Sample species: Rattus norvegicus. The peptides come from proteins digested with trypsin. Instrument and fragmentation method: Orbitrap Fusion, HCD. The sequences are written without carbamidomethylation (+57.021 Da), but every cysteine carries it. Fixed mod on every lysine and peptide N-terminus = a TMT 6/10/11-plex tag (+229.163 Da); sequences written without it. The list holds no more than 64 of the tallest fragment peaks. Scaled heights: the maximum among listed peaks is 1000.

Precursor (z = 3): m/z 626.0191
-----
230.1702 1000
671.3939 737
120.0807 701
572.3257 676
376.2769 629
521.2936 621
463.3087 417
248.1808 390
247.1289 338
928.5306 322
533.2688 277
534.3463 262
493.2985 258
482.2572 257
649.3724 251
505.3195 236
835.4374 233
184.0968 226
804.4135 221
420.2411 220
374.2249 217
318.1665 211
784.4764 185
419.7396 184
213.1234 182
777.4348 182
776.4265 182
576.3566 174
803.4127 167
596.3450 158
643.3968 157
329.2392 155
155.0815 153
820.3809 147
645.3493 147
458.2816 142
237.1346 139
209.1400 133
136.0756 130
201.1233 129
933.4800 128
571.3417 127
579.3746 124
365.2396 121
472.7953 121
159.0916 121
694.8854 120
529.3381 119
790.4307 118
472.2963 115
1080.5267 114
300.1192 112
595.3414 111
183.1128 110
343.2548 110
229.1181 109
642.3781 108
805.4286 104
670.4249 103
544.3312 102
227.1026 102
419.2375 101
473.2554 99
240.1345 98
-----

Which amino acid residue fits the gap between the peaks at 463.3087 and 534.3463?
They sit 71.0376 apart, and that matches alanine (A) (residue mass 71.0371).

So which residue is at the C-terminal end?
Lysine, i.e. K.

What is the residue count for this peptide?
The peptide is 14 residues long.

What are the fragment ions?
y1 +K 376.2769, y2 +S 463.3087, y3 +A 534.3463, y4 +D 649.3724, y6 +GE 835.4374, b1 +V 329.2392, b2 +E 458.2816, b3 +N 572.3257, b4 +V 671.3939, b5 +L 784.4764, b7 +SG 928.5306, a3 544.3312, a4 643.3968, intact tag 230.1702

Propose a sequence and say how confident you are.
VENVLSGLGEDASK (prob. 0.99)

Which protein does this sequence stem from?
Shroom family member 3 (Shroom3, A0ABK0LXV9), residues 1849 to 1862.